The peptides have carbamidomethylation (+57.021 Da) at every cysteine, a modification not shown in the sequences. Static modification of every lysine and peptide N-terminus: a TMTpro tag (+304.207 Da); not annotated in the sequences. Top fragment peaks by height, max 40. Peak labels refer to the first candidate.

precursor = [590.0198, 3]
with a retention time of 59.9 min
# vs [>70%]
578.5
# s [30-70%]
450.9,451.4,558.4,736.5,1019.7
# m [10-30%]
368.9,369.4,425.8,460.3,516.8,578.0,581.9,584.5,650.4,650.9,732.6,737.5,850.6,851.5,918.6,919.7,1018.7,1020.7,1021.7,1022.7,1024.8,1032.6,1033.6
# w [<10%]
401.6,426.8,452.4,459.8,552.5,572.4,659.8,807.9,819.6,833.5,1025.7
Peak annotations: {"368.9": "y4++", "425.8": "y5++", "450.9": "b6-H2O++", "451.4": "y1", "452.4": "y1 iso1", "459.8": "b6++", "516.8": "b7++", "552.5": "y2", "650.4": "b10-H2O++", "732.6": "b4", "736.5": "y4", "737.5": "y4 iso1", "819.6": "b5", "833.5": "y5-NH3", "850.6": "y5", "851.5": "y5 iso1", "918.6": "b6", "1019.7": "y7-NH3", "1020.7": "y7-NH3 iso1", "1032.6": "b7"}
Rank 1: NTVISVNPSTK - 99%
PTMs: only the fixed ones
Elemental formula: C65[13C]14H136N16[15N]4O24
Share of listed intensity explained: 53%
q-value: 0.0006
Species: Homo sapiens

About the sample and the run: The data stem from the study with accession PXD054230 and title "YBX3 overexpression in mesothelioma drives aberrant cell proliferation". Organism of origin: Homo sapiens. Recorded for this sample: material: cultured cells; extract: OOPS interface (RNA-bound proteins); mixed conditions: mesothelioma patient-derived cell lines 7T, 8T, 13T and healthy primary control cells. The proteins underwent trypsin digestion. Instrument = Orbitrap Fusion Lumos; fragmentation = CID. Fragment m/z values are accurate only to about 0.5.